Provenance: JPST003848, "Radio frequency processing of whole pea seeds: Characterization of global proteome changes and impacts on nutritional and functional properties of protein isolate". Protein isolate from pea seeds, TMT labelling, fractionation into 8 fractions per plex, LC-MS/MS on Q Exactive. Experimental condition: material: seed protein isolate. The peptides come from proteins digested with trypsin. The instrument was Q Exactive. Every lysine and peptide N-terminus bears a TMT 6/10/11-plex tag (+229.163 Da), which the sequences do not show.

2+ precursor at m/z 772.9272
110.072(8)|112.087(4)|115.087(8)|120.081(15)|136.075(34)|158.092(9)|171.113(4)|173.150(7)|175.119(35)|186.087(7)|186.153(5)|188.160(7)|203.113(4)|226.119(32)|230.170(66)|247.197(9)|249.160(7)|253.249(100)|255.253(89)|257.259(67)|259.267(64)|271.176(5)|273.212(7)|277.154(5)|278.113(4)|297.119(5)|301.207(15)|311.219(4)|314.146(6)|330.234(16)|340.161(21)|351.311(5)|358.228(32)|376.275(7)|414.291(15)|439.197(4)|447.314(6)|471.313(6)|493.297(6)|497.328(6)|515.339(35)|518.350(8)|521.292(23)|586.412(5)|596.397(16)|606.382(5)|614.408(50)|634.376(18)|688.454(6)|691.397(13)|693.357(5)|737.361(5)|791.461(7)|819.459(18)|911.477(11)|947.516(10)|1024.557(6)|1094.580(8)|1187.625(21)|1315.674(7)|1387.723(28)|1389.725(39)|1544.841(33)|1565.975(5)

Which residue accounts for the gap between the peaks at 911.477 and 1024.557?
gap=113.080; residue=leucine or isoleucine (L/I); residue mass=113.084

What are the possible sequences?
QYLGQQFYLR [99%]

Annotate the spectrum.
whole tag (230.170) | y1 (175.119) | immonium Y (136.075) | parent (1544.841) | b1 (358.228) | b2 (521.292) | y9 (1187.625) | b3 (634.376) | b5 (819.459) | a1 (330.234) | immonium F (120.081) | b4 (691.397) | y7 (911.477) | b6 (947.516) | y1-NH3 (158.092) | b7 (1094.580) | a5 (791.461) | y8 (1024.557) | a2 (493.297) | GQQ internal (314.146) | y2-NH3 (271.176) | a3 (606.382) | QFY internal (439.197) | immonium R-NH3 (112.087)

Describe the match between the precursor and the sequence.
The calculated m/z is 772.9248, so the error is +3.1 ppm.

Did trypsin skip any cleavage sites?
No missed cleavages.

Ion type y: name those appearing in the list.
y1, y7, y8 and y9.